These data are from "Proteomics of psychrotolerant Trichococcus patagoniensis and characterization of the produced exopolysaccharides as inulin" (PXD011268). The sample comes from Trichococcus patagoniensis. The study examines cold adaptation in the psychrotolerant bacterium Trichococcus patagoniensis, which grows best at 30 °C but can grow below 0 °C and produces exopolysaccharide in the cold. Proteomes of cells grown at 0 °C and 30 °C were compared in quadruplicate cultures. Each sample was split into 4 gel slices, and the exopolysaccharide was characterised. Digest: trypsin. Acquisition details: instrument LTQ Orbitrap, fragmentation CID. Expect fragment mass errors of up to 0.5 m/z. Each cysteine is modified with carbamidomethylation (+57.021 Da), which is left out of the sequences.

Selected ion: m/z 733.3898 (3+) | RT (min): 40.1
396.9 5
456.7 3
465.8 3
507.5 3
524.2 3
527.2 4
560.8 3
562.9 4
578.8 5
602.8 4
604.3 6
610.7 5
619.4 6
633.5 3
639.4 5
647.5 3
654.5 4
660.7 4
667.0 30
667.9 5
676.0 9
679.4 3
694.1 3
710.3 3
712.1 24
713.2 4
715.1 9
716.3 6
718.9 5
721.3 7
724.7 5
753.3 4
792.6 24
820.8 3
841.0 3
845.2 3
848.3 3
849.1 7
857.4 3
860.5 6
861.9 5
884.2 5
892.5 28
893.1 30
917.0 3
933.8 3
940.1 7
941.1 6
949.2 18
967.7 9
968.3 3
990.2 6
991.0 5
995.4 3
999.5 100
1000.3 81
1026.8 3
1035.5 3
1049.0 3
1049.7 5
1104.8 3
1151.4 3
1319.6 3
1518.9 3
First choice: TVTLSLLYRVEEDAKGM[Oxidation]EK (firm)
Molecular formula: C95H160N24O33S
Precursor error: +8.0 ppm
Matched intensity: 38%
Source protein: Glutamate synthase (NADH) large subunit (C8U37_10539, A0A2T5IMV9)
Protein positions: 589-607
Precursor neutral mass: 2197.148 Da
Residues the ladder does not order: L7-Y8, V10-D13, A14-K19
Peaks accounted for:
* 654.5 = y_11++
* 667.0 = y_17+++
* 679.4 = y_6
* 792.6 = y_13++
* 849.1 = y_14++
* 892.5 = y_15++
* 949.2 = y_16++
* 999.5 = y_17++
* 1049.0 = y_18++
* 1151.4 = y_10